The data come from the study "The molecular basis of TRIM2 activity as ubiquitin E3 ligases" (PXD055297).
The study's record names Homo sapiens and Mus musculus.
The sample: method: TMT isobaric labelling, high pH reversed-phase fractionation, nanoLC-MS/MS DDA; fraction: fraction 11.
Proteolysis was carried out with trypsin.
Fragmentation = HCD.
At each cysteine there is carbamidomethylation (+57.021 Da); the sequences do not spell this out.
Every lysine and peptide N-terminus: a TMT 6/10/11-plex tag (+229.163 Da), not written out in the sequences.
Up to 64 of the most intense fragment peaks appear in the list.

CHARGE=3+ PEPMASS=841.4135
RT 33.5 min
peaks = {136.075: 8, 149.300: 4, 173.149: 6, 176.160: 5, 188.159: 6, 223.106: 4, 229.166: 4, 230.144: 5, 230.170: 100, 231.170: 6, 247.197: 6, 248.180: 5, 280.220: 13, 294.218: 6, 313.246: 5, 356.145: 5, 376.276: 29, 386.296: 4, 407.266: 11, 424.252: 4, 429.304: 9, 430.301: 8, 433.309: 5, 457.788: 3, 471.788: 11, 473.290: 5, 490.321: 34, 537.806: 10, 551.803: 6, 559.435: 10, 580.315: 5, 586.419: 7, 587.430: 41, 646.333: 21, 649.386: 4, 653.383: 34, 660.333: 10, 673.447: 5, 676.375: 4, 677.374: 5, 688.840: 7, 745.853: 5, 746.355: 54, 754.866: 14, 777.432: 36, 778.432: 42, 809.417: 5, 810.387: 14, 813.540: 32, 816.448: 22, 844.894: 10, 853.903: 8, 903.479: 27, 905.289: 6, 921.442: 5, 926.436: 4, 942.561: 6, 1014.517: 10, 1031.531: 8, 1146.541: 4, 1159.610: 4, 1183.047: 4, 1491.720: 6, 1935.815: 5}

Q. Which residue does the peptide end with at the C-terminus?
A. K, lysine.

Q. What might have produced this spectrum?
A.
  KPEECGCGDQSYYNK	secure, 99%

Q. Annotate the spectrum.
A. 136.08 = immonium Y, 230.17 = whole tag, 294.22 = b1^2+, 356.15 = internal PEE, 376.28 = y1, 407.27 = b3^2+, 471.79 = b4^2+, 473.29 = y2-17, 490.32 = y2, 551.80 = b5^2+, 559.44 = a1, 580.32 = b6^2+, 587.43 = b1, 653.38 = y3, 660.33 = b7^2+, 688.84 = b8^2+, 746.36 = b9^2+, 810.39 = b10^2+, 816.45 = y4, 844.89 = b11-18^2+, 853.90 = b11^2+, 903.48 = y5, 926.44 = b12-18^2+, 942.56 = b4, 1014.52 = y6-17, 1031.53 = y6, 1159.61 = b6, 1935.82 = y14

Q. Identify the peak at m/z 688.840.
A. The peak at m/z 688.840 is b8^2+: the first 8 residues (KPEECGCG), charge 2+.

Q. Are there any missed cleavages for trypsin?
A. No site was missed.